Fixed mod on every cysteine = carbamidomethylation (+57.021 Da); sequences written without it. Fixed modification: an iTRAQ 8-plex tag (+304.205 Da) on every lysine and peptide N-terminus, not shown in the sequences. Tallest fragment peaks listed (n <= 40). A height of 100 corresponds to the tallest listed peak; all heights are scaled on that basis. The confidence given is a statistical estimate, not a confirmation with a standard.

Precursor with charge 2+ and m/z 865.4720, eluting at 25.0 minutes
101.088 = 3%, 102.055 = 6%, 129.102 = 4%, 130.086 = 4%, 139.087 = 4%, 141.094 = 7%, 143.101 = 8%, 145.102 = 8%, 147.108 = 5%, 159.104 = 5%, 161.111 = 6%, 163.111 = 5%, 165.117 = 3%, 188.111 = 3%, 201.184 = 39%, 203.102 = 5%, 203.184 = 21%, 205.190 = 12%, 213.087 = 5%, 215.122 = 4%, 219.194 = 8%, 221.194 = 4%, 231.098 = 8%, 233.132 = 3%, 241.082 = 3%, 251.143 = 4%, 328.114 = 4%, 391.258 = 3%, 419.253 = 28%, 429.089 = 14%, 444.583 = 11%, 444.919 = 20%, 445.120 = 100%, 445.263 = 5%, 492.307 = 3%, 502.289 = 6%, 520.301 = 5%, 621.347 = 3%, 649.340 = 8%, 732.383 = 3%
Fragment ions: 419.253: b1 +N, 520.301: b2 +T, 649.340: b3 +E, 502.289: b2-H2O, 732.383: b4-H2O, 391.258: a1, 492.307: a2, 621.347: a3, 102.055: immonium E
Peptide candidates: {"NTETEESLAK": 0.90}
Modifications: only the fixed ones
Formula: C59[13C]14H124N18[15N]2O27
Monoisotopic mass: 1728.9355 Da
Mass error: -3.5 ppm
Bonds covered: 3 of 9
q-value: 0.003
Neutral mass: 1728.929 Da
Order not fixed by the main ion series: T4-K10

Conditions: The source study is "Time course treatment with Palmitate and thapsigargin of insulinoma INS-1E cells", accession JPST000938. Species sampled: Rattus rattus. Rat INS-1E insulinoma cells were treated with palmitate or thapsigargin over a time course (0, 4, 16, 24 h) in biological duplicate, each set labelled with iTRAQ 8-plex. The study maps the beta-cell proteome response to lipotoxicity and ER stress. Experimental condition: material: INS-1E insulinoma cells; strain: INS-1E. Cleaved with trypsin. Setup: LTQ Orbitrap Velos, HCD.